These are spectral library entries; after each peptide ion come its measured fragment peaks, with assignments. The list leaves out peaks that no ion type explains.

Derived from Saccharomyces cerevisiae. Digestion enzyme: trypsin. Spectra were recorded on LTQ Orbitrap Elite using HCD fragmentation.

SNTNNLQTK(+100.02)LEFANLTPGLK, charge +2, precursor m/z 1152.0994
1889.92|174 [b(16)]  1788.91|142 [b(15)]  1659.90|385 [y(14)]  1531.83|562 [y(13)]  1430.81|226 [y(12)]
1202.67|443 [y(11)]  1197.58|87 [b(10)-NH3]  1143.60|264 [parent-NH3 2+]  1089.58|434 [y(10)]  960.56|306 [y(9)]
813.49|199 [y(8)]  772.37|100 [b(7)]  755.34|229 [b(7)-NH3]  742.45|155 [y(7)]  644.30|247 [b(6)]
627.28|302 [b(6)-NH3]  531.22|145 [b(5)]  515.32|259 [y(5)]  414.27|1000 [y(4)]
Est. probability: 90%

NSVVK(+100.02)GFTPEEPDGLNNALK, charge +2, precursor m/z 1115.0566
1601.77|643 [y(15)]  1397.70|425 [y(13)]  1296.64|1000 [y(12)]  1288.62|53 [b(11)]  1199.60|51 [y(11)]
1070.56|91 [y(10)]  941.50|223 [y(9)]  933.48|151 [b(8)]  915.44|192 [y(16) 2+]  832.43|160 [b(7)]
814.42|76 [b(7)-H2O]  729.43|76 [y(7)]  685.36|110 [b(6)]  628.33|202 [b(5)]  610.32|130 [b(5)-H2O]
400.22|126 [b(4)]  328.19|89 [int VK(+100.02)]  301.15|182 [b(3)]
Est. probability: 90%

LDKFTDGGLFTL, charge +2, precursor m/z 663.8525
1177.60|112 [b(11)-H2O]  1094.55|753 [b(10)]  1077.54|79 [b(10)-NH3]  1066.56|122 [a(10)]  947.48|835 [b(9)]
929.49|165 [b(9)-H2O]  919.49|110 [a(9)]  834.40|196 [b(8)]  777.37|61 [b(7)]  720.37|135 [b(6)]
704.37|64 [y(7)-H2O]  654.84|307 [parent-H2O 2+]  605.32|55 [b(5)]  598.30|266 [b(11) 2+]  589.30|79 [b(11)-H2O 2+]
504.29|77 [b(4)]  492.25|51 [int DKFT]  475.29|58 [y(4)-H2O]  474.24|108 [b(9) 2+]  380.22|144 [y(3)]
362.21|115 [y(3)-H2O]  357.21|116 [b(3)]  249.12|291 [int FT]  233.15|1000 [y(2)]  229.12|104 [b(2)]
221.13|120 [int FT-CO]  215.14|148 [y(2)-H2O]  201.12|61 [a(2)]  132.10|127 [y(1)]  120.08|429 [imm(F)]
Est. probability: 99%